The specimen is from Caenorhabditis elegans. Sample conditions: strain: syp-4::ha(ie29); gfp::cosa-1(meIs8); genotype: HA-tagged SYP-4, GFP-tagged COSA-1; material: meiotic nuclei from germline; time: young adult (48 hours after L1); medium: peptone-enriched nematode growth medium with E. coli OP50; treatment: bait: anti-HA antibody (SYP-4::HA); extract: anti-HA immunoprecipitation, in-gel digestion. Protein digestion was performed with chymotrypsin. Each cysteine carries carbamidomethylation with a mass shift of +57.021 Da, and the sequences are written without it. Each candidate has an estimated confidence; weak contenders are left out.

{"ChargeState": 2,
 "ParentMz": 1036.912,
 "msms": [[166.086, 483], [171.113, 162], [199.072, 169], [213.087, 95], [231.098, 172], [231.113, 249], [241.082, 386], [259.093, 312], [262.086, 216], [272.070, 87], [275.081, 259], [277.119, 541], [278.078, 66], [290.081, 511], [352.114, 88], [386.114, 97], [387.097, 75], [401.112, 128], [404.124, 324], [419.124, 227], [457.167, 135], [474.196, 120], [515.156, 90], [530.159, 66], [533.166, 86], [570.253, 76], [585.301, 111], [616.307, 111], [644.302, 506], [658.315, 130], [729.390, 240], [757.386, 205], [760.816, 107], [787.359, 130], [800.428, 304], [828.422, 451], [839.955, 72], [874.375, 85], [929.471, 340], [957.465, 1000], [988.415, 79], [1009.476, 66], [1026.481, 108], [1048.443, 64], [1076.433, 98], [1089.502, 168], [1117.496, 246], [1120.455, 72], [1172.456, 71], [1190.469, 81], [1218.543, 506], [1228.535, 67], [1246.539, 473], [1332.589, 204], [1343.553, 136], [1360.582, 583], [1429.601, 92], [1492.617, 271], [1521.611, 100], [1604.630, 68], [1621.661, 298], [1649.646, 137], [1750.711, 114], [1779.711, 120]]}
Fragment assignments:
m/z 166.086: y(1)
m/z 171.113: b(2)
m/z 277.119: y(2)-H2O
m/z 386.114: CEN-H2O internal
m/z 401.112: ECE-H2O internal
m/z 404.124: CEN internal
m/z 419.124: ECE internal
m/z 474.196: SDDR internal
m/z 533.166: ECEN internal
m/z 616.307: a(6)
m/z 644.302: b(6)
m/z 729.390: a(7)
m/z 757.386: b(7)
m/z 760.816: b(13)²⁺
m/z 800.428: a(8)
m/z 828.422: b(8)
m/z 929.471: a(9)
m/z 957.465: b(9)
m/z 1089.502: a(10)
m/z 1117.496: b(10)
m/z 1218.543: a(11)
m/z 1228.535: b(11)-H2O
m/z 1246.539: b(11)
m/z 1332.589: a(12)
m/z 1343.553: b(12)-NH3
m/z 1360.582: b(12)
m/z 1621.661: a(14)
m/z 1649.646: b(14)
Likeliest peptide: GISDDRIAECENCEEEF [high, 99%]
Backbone bonds with an ion: 11 of 16
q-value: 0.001
Protein match: Phosphatidylcholine transfer protein (C06H2.2, Q17764)
Precursor neutral mass: 2071.809 Da
Specificity: one end was not made by the enzyme
Order not fixed by the main ion series: G1-I2, S3-R6